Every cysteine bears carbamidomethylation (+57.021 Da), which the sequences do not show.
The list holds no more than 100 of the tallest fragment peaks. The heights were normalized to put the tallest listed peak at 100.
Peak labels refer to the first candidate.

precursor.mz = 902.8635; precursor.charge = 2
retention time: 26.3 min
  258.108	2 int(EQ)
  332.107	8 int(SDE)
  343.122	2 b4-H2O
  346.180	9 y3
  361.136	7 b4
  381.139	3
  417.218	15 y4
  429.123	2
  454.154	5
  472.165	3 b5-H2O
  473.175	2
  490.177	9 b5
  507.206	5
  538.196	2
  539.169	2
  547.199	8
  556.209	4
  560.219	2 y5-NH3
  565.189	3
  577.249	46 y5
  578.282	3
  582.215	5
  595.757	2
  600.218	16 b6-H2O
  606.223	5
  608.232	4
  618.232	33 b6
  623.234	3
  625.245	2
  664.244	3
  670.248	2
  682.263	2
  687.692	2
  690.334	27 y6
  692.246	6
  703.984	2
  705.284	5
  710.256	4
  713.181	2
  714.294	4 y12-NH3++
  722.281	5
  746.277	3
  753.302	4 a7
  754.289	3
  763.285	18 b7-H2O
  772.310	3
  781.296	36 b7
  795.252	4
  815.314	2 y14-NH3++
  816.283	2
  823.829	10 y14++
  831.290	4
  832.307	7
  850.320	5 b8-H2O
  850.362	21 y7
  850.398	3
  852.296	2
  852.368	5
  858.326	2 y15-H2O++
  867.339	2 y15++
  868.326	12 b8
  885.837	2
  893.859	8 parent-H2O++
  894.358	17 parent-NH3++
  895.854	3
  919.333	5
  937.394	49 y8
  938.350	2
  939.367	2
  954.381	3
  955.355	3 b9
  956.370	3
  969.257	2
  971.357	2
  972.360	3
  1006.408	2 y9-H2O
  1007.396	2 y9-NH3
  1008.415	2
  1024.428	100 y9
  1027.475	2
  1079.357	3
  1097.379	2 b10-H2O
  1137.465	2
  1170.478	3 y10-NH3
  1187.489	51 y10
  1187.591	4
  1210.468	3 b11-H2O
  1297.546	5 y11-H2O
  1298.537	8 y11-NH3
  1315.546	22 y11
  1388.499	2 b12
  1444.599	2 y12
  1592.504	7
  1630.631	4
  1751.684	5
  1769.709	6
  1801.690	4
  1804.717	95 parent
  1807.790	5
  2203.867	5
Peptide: ASSDEQYSSCLCANGR - 99%
Mods: only the fixed ones | Chemical formula: C69H109N23O30S2 | Monoisotopic mass: 1803.7152 Da | Precursor neutral mass: 1803.712 Da

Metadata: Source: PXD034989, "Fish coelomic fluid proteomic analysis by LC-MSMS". Digestion of the proteins employed trypsin. The experiment used timsTOF Pro as its mass spectrometer.